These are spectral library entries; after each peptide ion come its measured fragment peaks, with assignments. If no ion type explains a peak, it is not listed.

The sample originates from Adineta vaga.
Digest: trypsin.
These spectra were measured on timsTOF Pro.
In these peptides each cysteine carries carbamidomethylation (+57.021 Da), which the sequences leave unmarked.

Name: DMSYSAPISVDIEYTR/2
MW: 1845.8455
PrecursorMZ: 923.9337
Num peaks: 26
316.096 20 b3-H2O
334.106 7 b3
338.137 7 internal SYS
409.172 9 internal SYSA
439.234 12 y3
469.178 7 a4
479.162 17 b4-H2O
497.167 8 b4
556.207 7 a5
566.198 14 b5-H2O
568.277 11 y4
584.204 27 b5
596.814 26 y10++
637.233 26 b6-H2O
655.240 34 b6
681.355 9 y5
757.378 8 y13++
796.386 16 y6
847.364 12 b8-H2O
865.377 10 b8
895.441 13 y7
914.934 7 prec-H2O++
982.486 38 y8
1192.621 100 y10
1263.661 17 y11
1350.693 17 y12
Confidence: confident

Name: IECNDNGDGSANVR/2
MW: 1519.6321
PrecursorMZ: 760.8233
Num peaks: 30
215.138 6 a2
243.134 10 b2
388.232 19 y3
390.108 14 internal CND
403.164 25 b3
459.266 26 y4
546.300 10 y5
603.322 94 y6
630.753 7 y12-H2O++
631.250 34 y12-NH3++
632.238 22 b5
639.762 100 y12++
704.281 21 y13++
718.349 25 y7
729.250 5 b6-NH3
746.272 11 b6
751.819 22 prec-H2O++
752.313 29 prec-NH3++
752.811 33 prec-NH3++ iso1
757.356 5 y8-H2O
775.370 89 y8
786.277 5 b7-NH3
872.387 7 y9-NH3
889.409 41 y9
918.325 15 b8
1004.441 34 y10
1118.487 33 y11
1278.514 30 y12
1390.532 4 y13-NH3
1407.547 10 y13
Confidence: confident